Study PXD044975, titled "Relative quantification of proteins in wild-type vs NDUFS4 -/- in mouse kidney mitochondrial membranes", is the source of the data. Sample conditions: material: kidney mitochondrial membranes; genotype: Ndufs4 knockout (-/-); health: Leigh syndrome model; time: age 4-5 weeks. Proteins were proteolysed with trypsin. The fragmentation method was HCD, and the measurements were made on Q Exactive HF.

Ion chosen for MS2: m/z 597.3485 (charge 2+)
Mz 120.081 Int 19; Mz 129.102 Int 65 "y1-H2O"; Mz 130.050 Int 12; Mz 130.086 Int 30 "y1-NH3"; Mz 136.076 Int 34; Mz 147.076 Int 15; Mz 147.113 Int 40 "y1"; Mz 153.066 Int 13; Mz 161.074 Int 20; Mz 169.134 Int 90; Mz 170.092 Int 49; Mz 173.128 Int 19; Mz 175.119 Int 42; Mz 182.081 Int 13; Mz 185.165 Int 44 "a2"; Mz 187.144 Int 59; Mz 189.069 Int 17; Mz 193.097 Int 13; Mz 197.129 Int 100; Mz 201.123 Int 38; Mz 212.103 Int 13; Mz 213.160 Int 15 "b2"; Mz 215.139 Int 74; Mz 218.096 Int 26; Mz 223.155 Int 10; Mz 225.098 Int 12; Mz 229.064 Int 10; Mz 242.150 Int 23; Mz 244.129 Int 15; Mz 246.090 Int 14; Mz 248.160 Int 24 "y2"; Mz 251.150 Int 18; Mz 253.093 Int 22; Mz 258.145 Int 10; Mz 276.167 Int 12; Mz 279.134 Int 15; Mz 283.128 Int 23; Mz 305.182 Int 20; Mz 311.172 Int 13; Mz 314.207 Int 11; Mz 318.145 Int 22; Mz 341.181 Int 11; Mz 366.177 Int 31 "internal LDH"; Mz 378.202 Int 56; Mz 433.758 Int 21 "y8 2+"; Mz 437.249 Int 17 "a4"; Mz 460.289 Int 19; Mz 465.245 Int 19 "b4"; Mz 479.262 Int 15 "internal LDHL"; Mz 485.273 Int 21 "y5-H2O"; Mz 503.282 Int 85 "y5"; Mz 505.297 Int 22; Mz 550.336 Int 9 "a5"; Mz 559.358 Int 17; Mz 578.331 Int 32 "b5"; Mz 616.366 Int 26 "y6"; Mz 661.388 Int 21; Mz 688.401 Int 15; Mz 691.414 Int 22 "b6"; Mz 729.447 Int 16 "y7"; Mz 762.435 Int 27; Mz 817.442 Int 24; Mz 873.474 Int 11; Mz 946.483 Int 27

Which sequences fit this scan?
VLDHLIPGTTK - confident
Probable second peptide in the scan: NMEEEVAITR, 2+, precursor 596.29. Ions: y1 175.12, b2 246.09, y2 276.17, y4 460.29, y5 559.36, y6 688.40, y7 817.44, y8 946.48